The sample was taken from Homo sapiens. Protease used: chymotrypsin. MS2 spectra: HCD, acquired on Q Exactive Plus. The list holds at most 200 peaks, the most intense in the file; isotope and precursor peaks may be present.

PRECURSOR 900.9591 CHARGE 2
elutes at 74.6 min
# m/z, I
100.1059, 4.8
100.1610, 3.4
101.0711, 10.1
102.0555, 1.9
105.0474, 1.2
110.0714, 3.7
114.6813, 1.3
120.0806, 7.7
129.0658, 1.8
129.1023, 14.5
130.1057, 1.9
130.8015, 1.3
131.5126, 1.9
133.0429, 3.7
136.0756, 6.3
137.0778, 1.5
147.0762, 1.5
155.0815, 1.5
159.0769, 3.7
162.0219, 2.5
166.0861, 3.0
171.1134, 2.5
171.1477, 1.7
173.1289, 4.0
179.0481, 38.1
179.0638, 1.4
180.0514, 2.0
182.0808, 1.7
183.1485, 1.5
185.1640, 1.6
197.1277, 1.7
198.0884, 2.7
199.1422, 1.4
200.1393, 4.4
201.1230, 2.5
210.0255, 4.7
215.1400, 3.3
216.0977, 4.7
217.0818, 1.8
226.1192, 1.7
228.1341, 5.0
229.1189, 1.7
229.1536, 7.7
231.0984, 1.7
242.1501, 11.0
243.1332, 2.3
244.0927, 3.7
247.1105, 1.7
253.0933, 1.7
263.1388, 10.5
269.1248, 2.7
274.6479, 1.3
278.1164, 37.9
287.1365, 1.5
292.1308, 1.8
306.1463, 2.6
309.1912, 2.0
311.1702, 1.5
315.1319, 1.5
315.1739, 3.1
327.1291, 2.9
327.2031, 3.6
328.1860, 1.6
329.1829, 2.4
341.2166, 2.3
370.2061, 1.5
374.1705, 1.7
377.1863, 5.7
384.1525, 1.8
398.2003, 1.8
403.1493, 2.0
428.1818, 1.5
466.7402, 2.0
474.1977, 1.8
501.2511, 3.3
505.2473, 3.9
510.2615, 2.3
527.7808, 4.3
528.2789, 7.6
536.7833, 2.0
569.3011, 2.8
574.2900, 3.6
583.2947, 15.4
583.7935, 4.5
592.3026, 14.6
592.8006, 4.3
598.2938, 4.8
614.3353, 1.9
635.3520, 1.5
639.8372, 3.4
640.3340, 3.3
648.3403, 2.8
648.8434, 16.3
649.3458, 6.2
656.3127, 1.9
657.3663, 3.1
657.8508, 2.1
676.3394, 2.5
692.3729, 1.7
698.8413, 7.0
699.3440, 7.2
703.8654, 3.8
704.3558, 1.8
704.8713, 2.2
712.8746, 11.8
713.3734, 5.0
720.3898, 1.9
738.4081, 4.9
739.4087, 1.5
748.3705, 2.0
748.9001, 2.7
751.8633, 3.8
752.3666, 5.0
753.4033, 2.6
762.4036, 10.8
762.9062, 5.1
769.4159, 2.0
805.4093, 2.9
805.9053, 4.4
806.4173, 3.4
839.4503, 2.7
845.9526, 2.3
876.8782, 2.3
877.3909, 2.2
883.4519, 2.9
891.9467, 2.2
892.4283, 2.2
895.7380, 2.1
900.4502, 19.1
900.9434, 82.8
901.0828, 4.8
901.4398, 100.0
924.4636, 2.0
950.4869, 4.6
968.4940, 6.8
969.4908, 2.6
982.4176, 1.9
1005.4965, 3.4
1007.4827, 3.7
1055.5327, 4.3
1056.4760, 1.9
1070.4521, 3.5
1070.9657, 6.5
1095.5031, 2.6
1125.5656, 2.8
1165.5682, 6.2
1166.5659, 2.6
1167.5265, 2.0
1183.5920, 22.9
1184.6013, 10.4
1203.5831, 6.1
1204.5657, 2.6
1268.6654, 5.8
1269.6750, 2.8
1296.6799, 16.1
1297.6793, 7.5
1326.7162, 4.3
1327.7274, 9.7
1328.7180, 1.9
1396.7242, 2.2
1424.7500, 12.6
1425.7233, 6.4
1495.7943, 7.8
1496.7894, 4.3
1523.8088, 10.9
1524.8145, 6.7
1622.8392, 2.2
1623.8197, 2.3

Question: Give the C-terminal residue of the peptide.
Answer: Cysteine (C).

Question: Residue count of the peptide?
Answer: 15 amino acid residues.

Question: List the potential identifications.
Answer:
- ELERPLTESQIQVVC[Carbamidomethyl] [0.99]

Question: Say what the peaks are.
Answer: 101.0711 = imm(Q), 102.0555 = a1, 133.0429 = imm(C(cam)), 171.1477 = internal VV-CO, 179.0481 = y1, 180.0514 = y1 isotope, 198.0884 = internal SQ-H2O, 199.1422 = internal VV, 200.1393 = internal QV-CO, 215.1400 = a2, 216.0977 = internal SQ, 217.0818 = internal ES, 228.1341 = internal QV, 231.0984 = internal TE, 242.1501 = internal QI, 243.1332 = b2, 278.1164 = y2, 311.1702 = internal SQI-H2O, 327.2031 = internal QVV, 329.1829 = internal SQI, 341.2166 = internal IQV, 370.2061 = internal QIQ, 377.1863 = y3, 505.2473 = y4, 510.2615 = b4-H2O, 528.2789 = b4, 583.2947 = b10-H2O++, 583.7935 = b10-H2O++ isotope, 592.3026 = b10++, 592.8006 = b10++ isotope, 639.8372 = b11-H2O++, 640.3340 = b11-H2O++ isotope, 648.8434 = b11++, 649.3458 = b11++ isotope, 703.8654 = b12-H2O++, 704.3558 = b12-NH3++, 712.8746 = b12++, 713.3734 = b12++ isotope, 720.3898 = b6-H2O, 738.4081 = b6, 739.4087 = b6 isotope, 753.4033 = b13-H2O++, 762.4036 = b13++, 762.9062 = b13++ isotope, 839.4503 = b7, 891.9467 = parent-H2O++, 950.4869 = b8-H2O, 968.4940 = b8, 969.4908 = b8 isotope, 1055.5327 = b9, 1165.5682 = b10-H2O, 1166.5659 = b10-H2O isotope, 1183.5920 = b10, 1184.6013 = b10 isotope, 1296.6799 = b11, 1297.6793 = b11 isotope, 1424.7500 = b12, 1523.8088 = b13, 1524.8145 = b13 isotope